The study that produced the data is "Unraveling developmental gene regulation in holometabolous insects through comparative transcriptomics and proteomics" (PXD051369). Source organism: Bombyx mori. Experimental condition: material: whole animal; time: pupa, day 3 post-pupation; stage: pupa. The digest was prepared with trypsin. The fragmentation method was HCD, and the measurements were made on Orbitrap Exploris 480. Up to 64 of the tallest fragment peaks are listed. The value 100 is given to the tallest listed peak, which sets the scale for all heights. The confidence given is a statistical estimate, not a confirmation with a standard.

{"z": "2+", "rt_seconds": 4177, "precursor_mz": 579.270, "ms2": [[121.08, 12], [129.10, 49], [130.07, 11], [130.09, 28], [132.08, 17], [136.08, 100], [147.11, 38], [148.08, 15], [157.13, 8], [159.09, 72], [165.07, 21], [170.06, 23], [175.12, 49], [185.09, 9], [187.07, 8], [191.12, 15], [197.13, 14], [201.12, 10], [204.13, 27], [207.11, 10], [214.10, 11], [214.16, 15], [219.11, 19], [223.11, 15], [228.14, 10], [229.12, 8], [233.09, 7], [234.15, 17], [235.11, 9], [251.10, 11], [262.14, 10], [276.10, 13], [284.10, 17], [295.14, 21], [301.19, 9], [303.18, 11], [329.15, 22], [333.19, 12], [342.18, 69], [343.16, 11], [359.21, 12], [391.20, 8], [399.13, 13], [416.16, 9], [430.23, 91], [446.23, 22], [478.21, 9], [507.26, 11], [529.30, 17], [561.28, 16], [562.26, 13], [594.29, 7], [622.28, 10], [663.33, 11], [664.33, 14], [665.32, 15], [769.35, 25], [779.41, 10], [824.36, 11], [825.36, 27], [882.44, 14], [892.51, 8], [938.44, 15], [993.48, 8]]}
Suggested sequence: M(ox)QIFDSSWK
Confidence in the match: secure
Molecular formula: C52H76N12O16S
Calculated mass: 1156.5223 Da
Intensity explained: 25%
Bond coverage: 6 of 8
Protein match: Hemolin (A0A8R2M820)
Protein's organism: Bombyx mori
Observed mass: 1156.525 Da
Fragment annotation:
- y(1)-H2O+, 129.10
- y(1)-NH3+, 130.09
- y(1)+, 147.11
- imm W, 159.09
- b(2)+, 276.10
- y(2)+, 333.19
- y(4)+, 507.26
- y(5)+, 622.28
- y(6)+, 769.35
- b(7)+, 825.36
- y(7)+, 882.44
- y(8)-NH3+, 993.48